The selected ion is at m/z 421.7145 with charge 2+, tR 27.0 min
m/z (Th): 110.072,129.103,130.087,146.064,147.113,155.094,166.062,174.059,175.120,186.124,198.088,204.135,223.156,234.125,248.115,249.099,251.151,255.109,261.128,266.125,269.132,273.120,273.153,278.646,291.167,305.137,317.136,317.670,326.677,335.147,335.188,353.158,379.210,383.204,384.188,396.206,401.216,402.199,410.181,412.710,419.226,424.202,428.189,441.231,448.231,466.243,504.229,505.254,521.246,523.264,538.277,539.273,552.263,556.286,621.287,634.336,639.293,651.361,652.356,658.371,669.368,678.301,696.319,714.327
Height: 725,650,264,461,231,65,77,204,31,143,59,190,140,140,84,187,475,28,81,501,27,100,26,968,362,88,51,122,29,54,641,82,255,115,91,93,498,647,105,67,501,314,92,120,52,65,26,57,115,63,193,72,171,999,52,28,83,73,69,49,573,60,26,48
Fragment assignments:
ion	m/z
y1	147.113
y2	204.135
y3	291.167
y4	419.226
y5	556.286
y5 2+	278.646
y6	669.368
y6 2+	335.188
b1	174.059
b3	424.202
b4	552.263
b5	639.293
b6	696.319
y1-H2O	129.103
y1-NH3	130.087
y2-H2O	186.124
y3-H2O	273.153
y4-H2O	401.216
y4-NH3	402.199
y5-H2O	538.277
y6-H2O	651.361
y6-NH3 2+	326.677
b2-H2O	269.132
b5-H2O	621.287
b6-H2O	678.301
a1	146.064
a3	396.206
prec-H2O 2+	412.710
int. LH-CO	223.156
int. LH	251.151
int. QSG-H2O	255.109
int. HQ	266.125
int. QSG	273.120
int. HQS-H2O	335.147
int. HQS	353.158
int. LHQ	379.210
int. HQSG	410.181
int. LHQS	466.243
immonium H	110.072
Peptide call: (+42.01)-MLHQSGK
Estimated probability: 99%
Modifications: acetylation on the N-terminus
Elemental formula: C35H59N11O11S
Protein: UDP-glucuronosyltransferase 3A1 (UGT3A1, Q6NUS8)
Location: 55-61
Protein's organism: Homo sapiens

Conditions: The origin of the sample is Homo sapiens. The method of fragmentation was HCD.